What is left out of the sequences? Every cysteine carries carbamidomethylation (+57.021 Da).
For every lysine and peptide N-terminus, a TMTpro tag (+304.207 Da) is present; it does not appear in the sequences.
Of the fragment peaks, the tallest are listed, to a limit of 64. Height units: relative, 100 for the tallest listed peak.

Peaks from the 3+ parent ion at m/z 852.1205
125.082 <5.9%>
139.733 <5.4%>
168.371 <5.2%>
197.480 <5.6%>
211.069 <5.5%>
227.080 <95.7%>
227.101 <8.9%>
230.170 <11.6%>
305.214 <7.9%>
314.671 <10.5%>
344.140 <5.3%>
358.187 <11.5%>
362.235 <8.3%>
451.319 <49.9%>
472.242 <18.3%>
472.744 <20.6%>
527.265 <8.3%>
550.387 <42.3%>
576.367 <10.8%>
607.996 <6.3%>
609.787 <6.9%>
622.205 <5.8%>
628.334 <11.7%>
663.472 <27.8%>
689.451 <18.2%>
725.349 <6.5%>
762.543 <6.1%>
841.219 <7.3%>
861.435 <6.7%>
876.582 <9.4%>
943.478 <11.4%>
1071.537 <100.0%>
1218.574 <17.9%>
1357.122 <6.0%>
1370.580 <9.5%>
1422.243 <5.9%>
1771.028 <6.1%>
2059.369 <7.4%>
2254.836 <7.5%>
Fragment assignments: 451.319 is y1 +K, 550.387 is y2 +V, 663.472 is y3 +L, 762.543 is y4 +V, 876.582 is y5 +N, 362.235 is b1 +G, 628.334 is b3 +EH, 314.671 is b3(2+), 358.187 is b4(2+) +S, 943.478 is b6 +ID, 472.242 is b6(2+), 1071.537 is b8 +AG, 1218.574 is b9 +M[Oxidation], 609.787 is b9(2+), 527.265 is b8-H2O(2+), 227.101 is internal PE, 305.214 is intact tag, 472.744 is b6(2+)+i
Assignment: GEHSIDAGM[Oxidation]PESFNVLVK [0.99]
Precursor error: +0.1 ppm | Share of listed intensity explained: 61% | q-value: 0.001 | Precursor neutral mass: 2553.340 Da | Residues whose order the peaks leave open: E2-H3, I5-D6, A7-G8, P10-F13

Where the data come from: The peptides come from proteins digested with trypsin. The instrument used was Orbitrap Exploris 480. Fragment m/z values are singly charged equivalents where a charge could be assigned, and as recorded otherwise.